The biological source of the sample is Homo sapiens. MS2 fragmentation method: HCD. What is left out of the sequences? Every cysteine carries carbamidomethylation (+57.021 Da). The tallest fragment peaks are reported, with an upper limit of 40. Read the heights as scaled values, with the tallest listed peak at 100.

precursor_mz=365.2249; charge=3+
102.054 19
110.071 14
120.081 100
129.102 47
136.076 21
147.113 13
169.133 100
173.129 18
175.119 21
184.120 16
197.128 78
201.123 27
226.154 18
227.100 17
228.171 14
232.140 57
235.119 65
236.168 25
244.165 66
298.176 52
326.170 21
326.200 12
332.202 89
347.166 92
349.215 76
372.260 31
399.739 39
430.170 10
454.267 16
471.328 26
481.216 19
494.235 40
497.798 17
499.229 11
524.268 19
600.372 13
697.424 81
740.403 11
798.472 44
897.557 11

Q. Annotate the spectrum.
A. y1 = 147.113, y2 = 244.165, y3 = 372.260, y4 = 471.328, y4(2+) = 236.168, y5 = 600.372, y6 = 697.424, y6(2+) = 349.215, y7 = 798.472, y7(2+) = 399.739, y9(2+) = 497.798, y9(3+) = 332.202, b2 = 197.128, y1-H2O = 129.102, y2-H2O = 226.154, a2 = 169.133, internal VT-CO = 173.129, internal VT = 201.123, internal PE = 227.100, internal VK = 228.171, internal PVT = 298.176, internal PEV = 326.170, internal PEVK = 454.267, internal PVTPE = 524.268, imm(E) = 102.054

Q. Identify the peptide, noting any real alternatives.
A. VPVTPEVKPK
Match probability: 0.99